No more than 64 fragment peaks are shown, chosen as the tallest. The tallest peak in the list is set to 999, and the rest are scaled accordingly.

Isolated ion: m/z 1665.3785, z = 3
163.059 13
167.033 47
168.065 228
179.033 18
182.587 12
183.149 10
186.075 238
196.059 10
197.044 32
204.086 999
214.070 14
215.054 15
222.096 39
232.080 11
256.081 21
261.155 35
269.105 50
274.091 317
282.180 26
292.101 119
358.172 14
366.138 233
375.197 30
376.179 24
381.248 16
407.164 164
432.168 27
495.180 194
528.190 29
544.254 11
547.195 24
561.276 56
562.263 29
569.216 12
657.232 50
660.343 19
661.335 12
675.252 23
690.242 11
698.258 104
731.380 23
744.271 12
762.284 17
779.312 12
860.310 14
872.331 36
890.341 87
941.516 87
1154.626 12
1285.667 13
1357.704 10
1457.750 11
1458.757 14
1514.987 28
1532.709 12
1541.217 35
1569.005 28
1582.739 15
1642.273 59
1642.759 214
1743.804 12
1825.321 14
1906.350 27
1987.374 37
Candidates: no reliable match
Measured neutral mass: 4993.114 Da

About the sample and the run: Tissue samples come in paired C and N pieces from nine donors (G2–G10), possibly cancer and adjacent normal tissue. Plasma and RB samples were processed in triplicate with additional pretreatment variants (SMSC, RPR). Protein cleavage by trypsin. For these spectra the fragmentation method was HCD.